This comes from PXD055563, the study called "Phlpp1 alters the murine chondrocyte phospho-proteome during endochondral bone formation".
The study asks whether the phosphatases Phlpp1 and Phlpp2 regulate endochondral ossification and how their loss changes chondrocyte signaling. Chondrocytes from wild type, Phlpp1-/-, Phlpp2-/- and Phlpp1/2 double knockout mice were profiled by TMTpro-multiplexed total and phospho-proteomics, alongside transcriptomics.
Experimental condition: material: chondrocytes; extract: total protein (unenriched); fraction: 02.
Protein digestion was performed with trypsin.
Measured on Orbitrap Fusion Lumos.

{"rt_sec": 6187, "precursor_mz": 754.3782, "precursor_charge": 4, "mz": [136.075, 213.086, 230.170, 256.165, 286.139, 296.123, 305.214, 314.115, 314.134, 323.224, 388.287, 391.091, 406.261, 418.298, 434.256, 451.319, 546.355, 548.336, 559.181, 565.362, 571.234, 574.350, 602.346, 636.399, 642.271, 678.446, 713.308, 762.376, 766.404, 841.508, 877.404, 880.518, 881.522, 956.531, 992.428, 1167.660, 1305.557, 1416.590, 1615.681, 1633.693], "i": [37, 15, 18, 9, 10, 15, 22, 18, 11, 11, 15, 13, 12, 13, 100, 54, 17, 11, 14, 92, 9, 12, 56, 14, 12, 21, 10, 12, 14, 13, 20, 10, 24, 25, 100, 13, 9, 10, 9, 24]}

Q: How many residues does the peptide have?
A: It has 22 residues.

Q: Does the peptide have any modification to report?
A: Yes. What should be reported: a TMTpro tag on the N-terminus, carbamidomethylation on C4 and a TMTpro tag on K22.

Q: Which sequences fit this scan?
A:
1. (+304.21)-EPAC(+57.02)DDPDTEQAALAAVDYINK(+304.21) - 99%

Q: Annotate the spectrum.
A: 451.319 y1 | 565.362 y2 | 678.446 y3 | 841.508 y4 | 956.531 y5 | 434.256 b1 | 602.346 b3 | 762.376 b4 | 877.404 b5 | 992.428 b6 | 1305.557 b9 | 1633.693 b12 | 548.336 y2-NH3 | 1416.590 b10-H2O | 1615.681 b12-H2O | 406.261 a1 | 574.350 a3 | 213.086 internal DP | 256.165 internal AAL | 286.139 internal AVD | 296.123 internal PDT-H2O | 314.134 internal PDT | 391.091 internal C(+57.02)DD | 559.181 internal PAC(+57.02)DD | 571.234 internal PDTEQ | 642.271 internal PDTEQA | 136.075 immonium Y | 305.214 tag ion

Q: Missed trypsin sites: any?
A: None.